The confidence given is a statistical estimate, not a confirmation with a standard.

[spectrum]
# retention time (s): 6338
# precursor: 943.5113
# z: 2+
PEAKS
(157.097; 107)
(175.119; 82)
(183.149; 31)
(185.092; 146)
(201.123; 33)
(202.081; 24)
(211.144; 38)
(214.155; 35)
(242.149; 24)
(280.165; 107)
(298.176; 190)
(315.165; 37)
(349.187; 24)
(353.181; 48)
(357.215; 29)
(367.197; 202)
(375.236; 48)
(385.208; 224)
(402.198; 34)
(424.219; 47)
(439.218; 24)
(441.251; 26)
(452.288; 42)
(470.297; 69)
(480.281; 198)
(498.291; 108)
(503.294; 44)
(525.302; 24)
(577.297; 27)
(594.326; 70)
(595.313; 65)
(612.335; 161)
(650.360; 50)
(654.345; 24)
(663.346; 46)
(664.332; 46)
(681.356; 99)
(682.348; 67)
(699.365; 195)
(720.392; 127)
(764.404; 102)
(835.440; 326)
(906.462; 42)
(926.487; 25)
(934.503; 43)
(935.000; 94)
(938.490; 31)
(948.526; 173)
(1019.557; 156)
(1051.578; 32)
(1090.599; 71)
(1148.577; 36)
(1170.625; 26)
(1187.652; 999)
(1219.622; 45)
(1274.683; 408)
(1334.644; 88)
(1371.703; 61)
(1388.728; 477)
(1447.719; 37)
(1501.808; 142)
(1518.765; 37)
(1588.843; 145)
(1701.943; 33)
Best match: SPLSLNSPAAIANFQTVR
Confidence in the match: almost certain, 99%
Chemical formula: C83H136N24O26 | Theoretical neutral mass: 1885.0058 Da | Intensity explained: 86% | Neutral mass: 1885.008 Da
Fragment matches: a2+ (157.097), y1+ (175.119), int(PL-CO) (183.149), b2+ (185.092), int(LS) (201.123), int(NS) (202.081), int(PL) (211.144), b3-H2O+ (280.165), b3+ (298.176), int(SLN) (315.165), a4+ (357.215), b4-H2O+ (367.197), y3+ (375.236), b4+ (385.208), int(SLNS) (402.198), a5+ (470.297), b5-H2O+ (480.281), b5+ (498.291), y4+ (503.294), int(PLSLN) (525.302), y11++ (594.326), b6-NH3+ (595.313), b6+ (612.335), y5+ (650.360), b7-H2O+ (681.356), b7+ (699.365), y6+ (764.404), y7+ (835.440), precursor-H2O++ (934.503), precursor-NH3++ (935.000), b10+ (938.490), y8+ (948.526), y9+ (1019.557), b11+ (1051.578), y10+ (1090.599), y11-NH3+ (1170.625), y11+ (1187.652), b13-NH3+ (1219.622), y12+ (1274.683), y13-NH3+ (1371.703), y13+ (1388.728), y14+ (1501.808), y15+ (1588.843)
Further peaks fit a co-eluting peptide: QIQALDAELADPALYEK (2+, m/z 944.49): b2+ (242.149), y3+ (439.218), y6+ (720.392), y8+ (906.462), y10+ (1148.577), y12+ (1334.644), y14+ (1518.765)

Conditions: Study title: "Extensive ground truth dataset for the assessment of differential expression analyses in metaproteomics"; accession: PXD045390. FASP (pure cultures, matrix 1) or S-Trap (matrices 2, 3) lysis and tryptic digestion, C18 desalting; peptides mixed at defined ratios; 1 µg on 75 cm C18 nanoLC, 140 min gradient, Orbitrap Exploris 480 DDA top15. Peptides were produced with trypsin as the protease. Precursors were fragmented using HCD; instrument: Orbitrap Exploris 480.